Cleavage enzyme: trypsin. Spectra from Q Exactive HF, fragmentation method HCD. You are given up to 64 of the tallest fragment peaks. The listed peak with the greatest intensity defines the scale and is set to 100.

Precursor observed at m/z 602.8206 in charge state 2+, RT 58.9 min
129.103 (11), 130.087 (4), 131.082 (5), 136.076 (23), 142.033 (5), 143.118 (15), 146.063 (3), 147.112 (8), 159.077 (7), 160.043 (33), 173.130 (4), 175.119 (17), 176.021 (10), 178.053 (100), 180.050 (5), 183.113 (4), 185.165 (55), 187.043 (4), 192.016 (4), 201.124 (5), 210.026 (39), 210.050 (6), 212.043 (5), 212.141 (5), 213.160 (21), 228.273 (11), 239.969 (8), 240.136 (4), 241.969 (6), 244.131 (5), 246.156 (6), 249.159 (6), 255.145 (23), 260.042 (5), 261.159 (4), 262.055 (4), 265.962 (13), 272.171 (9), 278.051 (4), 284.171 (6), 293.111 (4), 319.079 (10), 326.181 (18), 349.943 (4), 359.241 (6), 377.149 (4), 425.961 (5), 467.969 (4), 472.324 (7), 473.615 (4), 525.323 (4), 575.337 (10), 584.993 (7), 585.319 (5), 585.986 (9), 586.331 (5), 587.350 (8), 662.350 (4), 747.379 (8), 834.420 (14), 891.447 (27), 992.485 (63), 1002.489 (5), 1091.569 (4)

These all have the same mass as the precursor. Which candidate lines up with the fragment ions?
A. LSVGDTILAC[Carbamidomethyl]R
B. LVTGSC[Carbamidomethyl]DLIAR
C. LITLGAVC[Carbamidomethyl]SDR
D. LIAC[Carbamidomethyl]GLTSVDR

Option B, LVTGSC[Carbamidomethyl]DLIAR.

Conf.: near certain
Peak assignments: 175.119 is y1; 185.165 is a2; 213.160 is b2; 246.156 is y2; 359.241 is y3; 472.324 is y4; 587.350 is y5; 747.379 is y6; 834.420 is y7; 891.447 is y8; 992.485 is y9; 1091.569 is y10